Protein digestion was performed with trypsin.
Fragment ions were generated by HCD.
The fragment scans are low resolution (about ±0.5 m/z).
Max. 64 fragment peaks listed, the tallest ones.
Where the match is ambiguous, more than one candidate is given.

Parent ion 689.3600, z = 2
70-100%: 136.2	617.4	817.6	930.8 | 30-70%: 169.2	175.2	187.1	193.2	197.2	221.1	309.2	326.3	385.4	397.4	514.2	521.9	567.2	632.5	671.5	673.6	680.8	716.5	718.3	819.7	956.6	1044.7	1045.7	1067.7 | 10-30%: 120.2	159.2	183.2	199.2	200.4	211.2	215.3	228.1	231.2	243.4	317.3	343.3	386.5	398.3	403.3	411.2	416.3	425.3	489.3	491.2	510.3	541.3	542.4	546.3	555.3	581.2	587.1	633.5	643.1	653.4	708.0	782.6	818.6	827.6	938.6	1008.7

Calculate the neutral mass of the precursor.
Multiplying (m/z − 1.00728) by 2 gives a neutral mass of 1376.705 Da.

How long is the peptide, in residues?
Length: 13 residues.

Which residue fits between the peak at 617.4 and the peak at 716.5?
They sit 99.1 apart, and that matches valine (V) (residue mass 99.1).

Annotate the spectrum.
{"175.2": "y1", "317.3": "y3", "546.3": "y5", "617.4": "y6", "309.2": "y6^2+", "716.5": "y7", "817.6": "y8", "930.8": "y9", "1044.7": "y10", "221.1": "b2", "228.1": "y2-H2O", "193.2": "a2", "680.8": "precursor-H2O^2+", "136.2": "imm. Y", "818.6": "y8 M+1", "1045.7": "y10 M+1"}

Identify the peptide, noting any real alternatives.
- GYLNLTVANDAAR: 0.99

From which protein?
Uncharacterized protein (DR_1138, Q9RV91), residues 69 to 81.